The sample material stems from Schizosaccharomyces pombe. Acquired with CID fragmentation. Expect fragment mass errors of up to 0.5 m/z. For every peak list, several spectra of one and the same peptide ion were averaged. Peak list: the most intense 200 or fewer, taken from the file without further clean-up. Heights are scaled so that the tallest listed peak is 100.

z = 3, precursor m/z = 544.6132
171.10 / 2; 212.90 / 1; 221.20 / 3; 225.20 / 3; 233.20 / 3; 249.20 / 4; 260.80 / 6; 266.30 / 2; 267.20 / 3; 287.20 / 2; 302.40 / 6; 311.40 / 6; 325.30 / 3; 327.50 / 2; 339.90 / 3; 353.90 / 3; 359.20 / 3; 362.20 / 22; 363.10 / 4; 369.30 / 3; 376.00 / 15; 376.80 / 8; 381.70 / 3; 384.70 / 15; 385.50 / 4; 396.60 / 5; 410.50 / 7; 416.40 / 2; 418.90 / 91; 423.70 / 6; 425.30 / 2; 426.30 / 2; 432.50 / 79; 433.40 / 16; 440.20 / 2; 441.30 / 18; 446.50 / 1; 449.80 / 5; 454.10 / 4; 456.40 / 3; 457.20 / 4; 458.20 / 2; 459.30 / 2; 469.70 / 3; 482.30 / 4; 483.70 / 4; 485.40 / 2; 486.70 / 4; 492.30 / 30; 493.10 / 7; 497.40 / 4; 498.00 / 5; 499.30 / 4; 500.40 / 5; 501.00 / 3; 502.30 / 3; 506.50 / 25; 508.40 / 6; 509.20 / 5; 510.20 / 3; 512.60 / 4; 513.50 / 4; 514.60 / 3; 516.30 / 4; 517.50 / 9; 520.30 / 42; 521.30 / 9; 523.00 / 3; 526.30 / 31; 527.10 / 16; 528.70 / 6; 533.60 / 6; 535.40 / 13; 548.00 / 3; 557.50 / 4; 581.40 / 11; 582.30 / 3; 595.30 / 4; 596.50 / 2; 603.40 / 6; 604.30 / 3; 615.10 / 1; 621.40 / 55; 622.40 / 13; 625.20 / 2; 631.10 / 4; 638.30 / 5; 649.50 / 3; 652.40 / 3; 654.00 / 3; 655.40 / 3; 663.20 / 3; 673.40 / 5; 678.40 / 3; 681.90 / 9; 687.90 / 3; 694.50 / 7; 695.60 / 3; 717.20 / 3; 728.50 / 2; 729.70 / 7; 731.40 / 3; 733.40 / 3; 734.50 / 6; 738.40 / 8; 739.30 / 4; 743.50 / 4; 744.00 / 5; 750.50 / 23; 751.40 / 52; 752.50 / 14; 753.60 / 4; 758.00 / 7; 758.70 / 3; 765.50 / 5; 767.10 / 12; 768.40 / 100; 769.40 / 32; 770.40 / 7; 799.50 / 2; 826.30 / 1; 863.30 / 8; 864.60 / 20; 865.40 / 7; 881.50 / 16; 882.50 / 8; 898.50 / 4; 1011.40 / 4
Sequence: YPKNTFLFEVM[Oxidation]AR, probability 99%
Mods: oxidation on M11 | Chemical formula: C76H114N18O20S | Theoretical neutral mass: 1630.8177 Da | Matched intensity: 41% | Bonds covered: 4 of 12 | Species: Schizosaccharomyces pombe | Residues the ladder does not order: Y1-F6, V10-R13
Annotated peaks:
233.20	a2
384.70	y6 2+
432.50	b7 2+ or y7-H2O 2+
441.30	y7 2+
492.30	y4
493.10	y4 M+1
506.50	b8 2+
621.40	y5
751.40	b6
752.50	b6 M+1
768.40	y6
769.40	y6 M+1
864.60	b7
865.40	b7 M+1
881.50	y7
882.50	y7 M+1